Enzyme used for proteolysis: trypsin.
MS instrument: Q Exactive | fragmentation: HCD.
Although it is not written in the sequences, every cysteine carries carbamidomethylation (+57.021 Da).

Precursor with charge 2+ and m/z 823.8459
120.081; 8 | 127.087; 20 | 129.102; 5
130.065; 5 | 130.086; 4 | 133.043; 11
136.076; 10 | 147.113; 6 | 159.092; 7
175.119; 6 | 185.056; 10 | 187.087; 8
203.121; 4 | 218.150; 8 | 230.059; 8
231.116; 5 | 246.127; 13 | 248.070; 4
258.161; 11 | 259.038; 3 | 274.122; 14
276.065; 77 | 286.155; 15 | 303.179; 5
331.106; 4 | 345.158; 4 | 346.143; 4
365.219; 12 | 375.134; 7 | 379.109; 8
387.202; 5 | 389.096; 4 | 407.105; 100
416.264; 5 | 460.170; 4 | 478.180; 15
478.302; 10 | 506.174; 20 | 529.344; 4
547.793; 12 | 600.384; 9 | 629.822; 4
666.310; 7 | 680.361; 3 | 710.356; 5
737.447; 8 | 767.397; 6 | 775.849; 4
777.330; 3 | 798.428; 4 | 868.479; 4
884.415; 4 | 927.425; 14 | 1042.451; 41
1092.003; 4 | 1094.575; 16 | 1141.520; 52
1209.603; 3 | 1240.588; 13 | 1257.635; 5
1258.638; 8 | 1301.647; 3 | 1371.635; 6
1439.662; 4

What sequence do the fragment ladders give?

Since the precursor at m/z 823.8459 has charge 2+, its neutral mass is 1645.677 Da.

For the y series, read from the C-terminus and start from water plus a proton (19.018):
y1 147.113: +128.095 = K
y2 218.150: +71.037 = A
y3 365.219: +147.069 = F
y4 478.302: +113.083 = L/I
y6 680.361: +202.059 = a mass that would fit A + M, or D + S
y7 767.397: +87.036 = S
y8 927.425: +160.028 = C(+57.02)
y9 1042.451: +115.026 = D
y10 1141.520: +99.069 = V
y11 1240.588: +99.068 = V
y12 1371.635: +131.047 = M
MH+ - last y ion: 275.05 = a mass that would fit C(+57.02) + D

b ions in order from the N-terminus, measured from a proton (1.007):
b2 276.065: +275.058 = a mass that would fit C(+57.02) + D
b3 407.105: +131.040 = M
b4 506.174: +99.069 = V

From these steps alone: [gap 275.058]MVVDCS[gap 202.059]LFAK. I and L are not distinguished.

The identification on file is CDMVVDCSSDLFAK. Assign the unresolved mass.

- C(cam)D: calculated 275.058, observed 275.058
- SD: calculated 202.059, observed 202.059
Its calculated mass is 1645.679 Da, and the precursor gives 1645.677.

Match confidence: 0.99
Ion assignments: {"147.11": "y1", "218.15": "y2", "365.22": "y3", "478.30": "y4", "680.36": "y6", "767.40": "y7", "927.43": "y8", "1042.45": "y9", "1141.52": "y10", "1240.59": "y11", "1371.64": "y12", "276.07": "b2", "407.11": "b3", "506.17": "b4", "129.10": "y1-H2O", "130.09": "y1-NH3", "389.10": "b3-H2O", "133.04": "a1", "248.07": "a2", "379.11": "a3", "478.18": "a4", "203.12": "int(MV-CO)", "231.12": "int(MV)", "346.14": "int(DMV)", "375.13": "int(VDC)", "120.08": "imm(F)"}